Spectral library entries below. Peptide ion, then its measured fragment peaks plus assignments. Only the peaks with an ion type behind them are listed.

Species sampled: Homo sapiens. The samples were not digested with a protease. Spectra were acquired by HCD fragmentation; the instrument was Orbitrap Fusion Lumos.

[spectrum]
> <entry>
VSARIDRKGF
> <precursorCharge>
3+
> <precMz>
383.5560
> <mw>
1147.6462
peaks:
120.081 | 48 = imm F,
159.113 | 3 = a2,
166.086 | 5 = y1,
205.097 | 3 = y2-H2O,
481.780 | 12 = y8++,
507.305 | 4 = y4,
516.292 | 4 = y9-H2O++,
516.783 | 11 = y9-NH3++,
525.296 | 100 = y9++,
735.416 | 4 = y6
Estimated confidence: 99%